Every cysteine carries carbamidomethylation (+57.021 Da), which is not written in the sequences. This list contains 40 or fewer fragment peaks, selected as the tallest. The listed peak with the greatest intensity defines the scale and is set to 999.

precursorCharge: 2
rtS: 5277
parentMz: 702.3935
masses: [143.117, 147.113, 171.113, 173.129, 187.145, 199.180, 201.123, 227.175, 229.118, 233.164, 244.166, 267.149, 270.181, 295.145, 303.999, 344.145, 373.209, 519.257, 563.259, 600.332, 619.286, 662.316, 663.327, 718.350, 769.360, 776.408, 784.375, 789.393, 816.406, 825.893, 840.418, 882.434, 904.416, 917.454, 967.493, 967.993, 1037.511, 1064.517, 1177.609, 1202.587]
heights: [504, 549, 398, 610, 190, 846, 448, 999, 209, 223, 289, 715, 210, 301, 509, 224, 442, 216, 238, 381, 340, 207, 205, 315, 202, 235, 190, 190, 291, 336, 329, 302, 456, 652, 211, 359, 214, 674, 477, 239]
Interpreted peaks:
147.113: y1 +K
600.332: y6
816.406: y8 +TD
917.454: y9 +T
1064.517: y10 +F
1177.609: y11 +L
227.175: b2 +IL
199.180: a2
Call: ILLFTTDGPEGLK (prob. 0.99)
PTMs: none | Calculated mass: 1402.7708 Da | Share of listed intensity explained: 33% | Cleavages seen: 6 of 12 | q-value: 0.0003 | Residues whose order the peaks leave open: T6-D7, G8-L12

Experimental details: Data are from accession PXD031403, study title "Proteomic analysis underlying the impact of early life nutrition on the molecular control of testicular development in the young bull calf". Source organism: Bos taurus. Holstein bull calves were fed a high or moderate plane of nutrition for the first 12 weeks of life. Testes parenchyma proteomes were compared to see how early life nutrition affects testicular development. The protease here was trypsin. Mass spectrometer: Q Exactive. Fragmentation method: HCD.